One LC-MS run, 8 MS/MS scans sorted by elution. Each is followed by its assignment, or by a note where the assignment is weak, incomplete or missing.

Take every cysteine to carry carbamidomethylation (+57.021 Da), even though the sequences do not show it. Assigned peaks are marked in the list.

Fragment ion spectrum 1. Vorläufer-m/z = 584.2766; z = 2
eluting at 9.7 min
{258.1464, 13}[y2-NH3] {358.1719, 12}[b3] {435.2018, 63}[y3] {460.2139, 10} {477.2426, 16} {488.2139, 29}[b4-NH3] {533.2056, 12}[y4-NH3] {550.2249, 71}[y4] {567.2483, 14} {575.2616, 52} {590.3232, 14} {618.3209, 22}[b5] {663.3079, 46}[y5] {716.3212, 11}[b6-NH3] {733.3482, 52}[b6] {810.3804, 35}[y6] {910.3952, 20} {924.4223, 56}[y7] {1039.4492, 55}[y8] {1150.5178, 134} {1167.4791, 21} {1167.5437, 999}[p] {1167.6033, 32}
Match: KDNFLDCQK
Estimated probability: 0.99
Also possible: none found
Elemental formula: C49H78N14O17S | Protein match: MscS Mechanosensitive ion channel (Amuc_1320, B2UKM1) | Residues: 250-258 | Species: Akkermansia muciniphila | Precursor neutral mass: 1166.539 Da

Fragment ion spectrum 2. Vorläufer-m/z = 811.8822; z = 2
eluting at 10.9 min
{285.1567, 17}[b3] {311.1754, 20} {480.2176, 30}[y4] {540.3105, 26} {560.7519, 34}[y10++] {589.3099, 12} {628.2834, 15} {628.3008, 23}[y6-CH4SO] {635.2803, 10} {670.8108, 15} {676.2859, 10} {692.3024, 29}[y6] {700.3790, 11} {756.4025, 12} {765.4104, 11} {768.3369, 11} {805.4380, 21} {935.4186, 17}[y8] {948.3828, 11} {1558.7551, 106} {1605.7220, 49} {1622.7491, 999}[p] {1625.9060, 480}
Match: GNLAFNADKPDGTM[Oxidation]R
Estimated probability: 0.90
Also possible: none found
Elemental formula: C67H107N21O24S | Protein match: GDP-L-fucose synthase (fcl, B2URI8) | Residues: 309-323 | Species: Akkermansia muciniphila | Precursor neutral mass: 1621.750 Da

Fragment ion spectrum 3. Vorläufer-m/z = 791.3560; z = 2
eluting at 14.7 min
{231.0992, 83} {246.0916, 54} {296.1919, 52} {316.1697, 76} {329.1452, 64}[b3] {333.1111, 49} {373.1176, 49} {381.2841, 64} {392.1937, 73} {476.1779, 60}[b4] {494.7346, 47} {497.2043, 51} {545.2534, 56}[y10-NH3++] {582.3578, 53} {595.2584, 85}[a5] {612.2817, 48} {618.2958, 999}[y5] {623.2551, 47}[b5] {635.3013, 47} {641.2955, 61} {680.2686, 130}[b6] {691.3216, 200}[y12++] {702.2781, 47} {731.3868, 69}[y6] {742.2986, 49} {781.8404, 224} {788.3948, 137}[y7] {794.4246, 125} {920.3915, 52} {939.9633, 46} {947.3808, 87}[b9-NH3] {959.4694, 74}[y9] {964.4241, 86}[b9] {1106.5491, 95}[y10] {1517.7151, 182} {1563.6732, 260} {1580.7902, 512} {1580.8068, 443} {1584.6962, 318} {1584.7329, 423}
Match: AEQM[Oxidation]FGNGLPMNTR
Estimated probability: 0.99
Also possible: none found
Elemental formula: C65H104N20O22S2 | Protein match: Phosphate acetyltransferase (Amuc_1428, B2UKX7) | Residues: 97-110 | Species: Akkermansia muciniphila | Precursor neutral mass: 1580.697 Da

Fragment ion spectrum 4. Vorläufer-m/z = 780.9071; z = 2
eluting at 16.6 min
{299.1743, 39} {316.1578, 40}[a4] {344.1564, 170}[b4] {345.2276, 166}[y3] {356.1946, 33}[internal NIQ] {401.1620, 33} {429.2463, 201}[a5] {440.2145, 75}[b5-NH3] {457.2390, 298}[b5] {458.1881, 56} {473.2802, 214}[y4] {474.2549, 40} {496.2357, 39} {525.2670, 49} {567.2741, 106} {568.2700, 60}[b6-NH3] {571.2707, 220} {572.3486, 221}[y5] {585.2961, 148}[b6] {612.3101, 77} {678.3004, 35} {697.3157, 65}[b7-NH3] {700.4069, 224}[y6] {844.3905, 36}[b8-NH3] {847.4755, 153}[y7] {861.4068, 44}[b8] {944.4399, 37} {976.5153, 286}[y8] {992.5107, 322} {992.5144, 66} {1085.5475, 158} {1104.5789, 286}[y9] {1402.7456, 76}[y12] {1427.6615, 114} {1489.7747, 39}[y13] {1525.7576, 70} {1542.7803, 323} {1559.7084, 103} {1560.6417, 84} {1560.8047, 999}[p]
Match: ASANIQEFQVQGIR
Estimated probability: 0.99
Also possible: none found
Elemental formula: C67H109N21O22 | Protein match: GYF domain-containing protein (Amuc_0252, B2UME6) | Residues: 158-171 | Species: Akkermansia muciniphila | Precursor neutral mass: 1559.800 Da

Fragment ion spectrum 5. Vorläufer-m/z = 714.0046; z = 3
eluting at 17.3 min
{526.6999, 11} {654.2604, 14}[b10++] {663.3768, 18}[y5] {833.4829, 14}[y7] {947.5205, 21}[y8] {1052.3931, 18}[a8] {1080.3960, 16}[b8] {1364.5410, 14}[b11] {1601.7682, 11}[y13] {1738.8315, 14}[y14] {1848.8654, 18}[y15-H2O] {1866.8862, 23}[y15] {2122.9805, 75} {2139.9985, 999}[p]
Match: CLQHECDHLNGILFVER
Estimated probability: 0.90
Also possible: none found
Elemental formula: C91H142N28O28S2 | Protein match: Peptide deformylase (def, B2UN70) | Residues: 146-162 | Species: Akkermansia muciniphila | Precursor neutral mass: 2138.992 Da

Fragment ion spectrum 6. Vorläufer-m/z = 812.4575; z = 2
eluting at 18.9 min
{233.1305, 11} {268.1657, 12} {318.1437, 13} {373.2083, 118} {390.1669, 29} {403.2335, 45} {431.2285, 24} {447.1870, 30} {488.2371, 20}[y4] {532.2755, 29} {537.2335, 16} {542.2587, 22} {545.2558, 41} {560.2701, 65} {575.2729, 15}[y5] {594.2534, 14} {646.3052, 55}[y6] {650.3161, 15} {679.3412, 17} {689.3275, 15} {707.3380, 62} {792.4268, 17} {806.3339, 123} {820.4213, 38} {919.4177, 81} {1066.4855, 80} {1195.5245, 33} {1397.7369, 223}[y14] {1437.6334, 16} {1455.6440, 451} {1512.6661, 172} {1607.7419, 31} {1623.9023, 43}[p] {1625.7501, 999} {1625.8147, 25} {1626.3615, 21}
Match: LLPIGGSVQIASPSER
Estimated probability: 0.90
Also possible: none found
Elemental formula: C71H122N20O23 | Protein match: Sulfate transporter/antisigma-factor antagonist STAS (Amuc_1122, B2UR63) | Residues: 72-87 | Species: Akkermansia muciniphila | Precursor neutral mass: 1622.900 Da
Probably co-isolated: LGPYEFICTGDPEK (2+, m/z 813.38): b3 268.1657, y3 373.2083, b4 431.2285, y5 545.2558, b5 560.2701, b6 707.3380, y7 806.3339, b7 820.4213, y8 919.4177, y9 1066.4855, y10 1195.5245, y12 1455.6440, y13 1512.6661

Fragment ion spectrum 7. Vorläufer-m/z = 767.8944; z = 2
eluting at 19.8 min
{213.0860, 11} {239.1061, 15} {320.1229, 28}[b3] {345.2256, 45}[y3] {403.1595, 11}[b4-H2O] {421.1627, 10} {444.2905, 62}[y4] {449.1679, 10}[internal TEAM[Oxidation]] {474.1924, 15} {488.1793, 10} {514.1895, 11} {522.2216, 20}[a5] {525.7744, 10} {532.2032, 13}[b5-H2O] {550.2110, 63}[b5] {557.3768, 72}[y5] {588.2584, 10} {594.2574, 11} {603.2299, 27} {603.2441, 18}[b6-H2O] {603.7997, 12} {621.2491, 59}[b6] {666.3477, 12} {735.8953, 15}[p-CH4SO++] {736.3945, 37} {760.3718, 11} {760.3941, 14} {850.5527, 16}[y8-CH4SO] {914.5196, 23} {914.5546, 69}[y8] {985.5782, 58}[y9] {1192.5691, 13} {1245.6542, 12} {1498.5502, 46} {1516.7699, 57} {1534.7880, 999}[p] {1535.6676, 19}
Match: FGDTEAM[Oxidation]PLLVAVR
Estimated probability: 0.90
Also possible: none found
Elemental formula: C68H111N17O21S | Protein match: Pyruvate, phosphate dikinase (Amuc_1974, B2UNS1) | Residues: 95-108 | Species: Akkermansia muciniphila | Precursor neutral mass: 1533.774 Da

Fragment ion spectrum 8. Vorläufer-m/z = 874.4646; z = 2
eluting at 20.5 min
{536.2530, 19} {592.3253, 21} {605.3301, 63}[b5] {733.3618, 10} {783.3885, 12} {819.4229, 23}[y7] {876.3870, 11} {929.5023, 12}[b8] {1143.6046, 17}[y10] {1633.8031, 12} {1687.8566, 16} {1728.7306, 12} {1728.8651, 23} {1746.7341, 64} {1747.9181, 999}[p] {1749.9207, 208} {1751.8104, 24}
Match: KLYAEPLNPEAFLDK
Estimated probability: 0.60
Also possible: other - 0.40
Precursor neutral mass: 1746.915 Da

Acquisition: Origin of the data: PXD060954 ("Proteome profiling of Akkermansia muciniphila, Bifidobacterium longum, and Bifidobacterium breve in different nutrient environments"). Organism(s): Akkermansia muciniphila ATCC BAA-835. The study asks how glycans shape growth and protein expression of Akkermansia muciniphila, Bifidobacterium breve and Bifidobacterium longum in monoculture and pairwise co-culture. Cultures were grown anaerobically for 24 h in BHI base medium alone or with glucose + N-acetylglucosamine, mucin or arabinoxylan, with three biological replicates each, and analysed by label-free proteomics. Sample details: strain: ATCC BAA-835; treatment: monoculture; medium: BHI base medium; material: cell pellet; time: 24 h. Cleaved with trypsin. These spectra were measured on timsTOF Pro.